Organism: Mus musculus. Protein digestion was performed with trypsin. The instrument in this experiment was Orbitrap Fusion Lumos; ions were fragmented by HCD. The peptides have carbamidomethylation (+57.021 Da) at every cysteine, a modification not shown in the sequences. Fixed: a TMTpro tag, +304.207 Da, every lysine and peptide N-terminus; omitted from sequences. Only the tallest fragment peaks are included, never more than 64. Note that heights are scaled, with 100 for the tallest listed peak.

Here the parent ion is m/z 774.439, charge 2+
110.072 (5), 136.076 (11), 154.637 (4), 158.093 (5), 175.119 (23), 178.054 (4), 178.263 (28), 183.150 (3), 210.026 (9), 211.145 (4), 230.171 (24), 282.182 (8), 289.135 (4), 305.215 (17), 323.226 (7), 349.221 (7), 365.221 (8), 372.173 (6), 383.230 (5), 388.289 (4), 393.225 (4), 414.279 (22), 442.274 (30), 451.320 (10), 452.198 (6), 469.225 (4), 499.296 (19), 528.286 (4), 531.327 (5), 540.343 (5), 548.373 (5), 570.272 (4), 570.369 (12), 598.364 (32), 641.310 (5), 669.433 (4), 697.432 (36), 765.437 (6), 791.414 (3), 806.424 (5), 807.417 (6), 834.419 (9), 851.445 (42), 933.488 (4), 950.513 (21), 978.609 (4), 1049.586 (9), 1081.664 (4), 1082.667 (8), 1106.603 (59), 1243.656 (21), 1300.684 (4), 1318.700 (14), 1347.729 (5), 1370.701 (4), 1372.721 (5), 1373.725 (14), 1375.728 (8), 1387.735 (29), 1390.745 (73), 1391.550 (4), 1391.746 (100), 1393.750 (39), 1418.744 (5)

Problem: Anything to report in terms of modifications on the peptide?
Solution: None to report.

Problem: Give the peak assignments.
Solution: 175.119 [y1+ +R], 469.225 [y3+ +YM], 570.272 [y4+ +T], 641.310 [y5+ +A], 851.445 [y7+ +PL], 950.513 [y8+ +V], 1049.586 [y9+ +V], 1106.603 [y10+ +G], 442.274 [b1+ +H], 499.296 [b2+ +G], 598.364 [b3+ +V], 697.432 [b4+ +V], 978.609 [b7+ +PLA], 158.093 [y1-NH3+], 289.135 [y2-NH3+], 452.198 [y3-NH3+], 834.419 [y7-NH3+], 933.488 [y8-NH3+], 531.327 [b8-H2O++], 414.279 [a1+], 570.369 [a3+], 765.437 [p-H2O++], 183.150 [internal-PL-CO], 211.145 [internal-PL], 282.182 [internal-PLA], 383.230 [internal-PLAT], 110.072 [H immonium], 136.076 [Y immonium], 305.215 [tag ion]

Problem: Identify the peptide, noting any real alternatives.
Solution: HGVVPLATYMR
How sure: 99%
Other candidates: n/a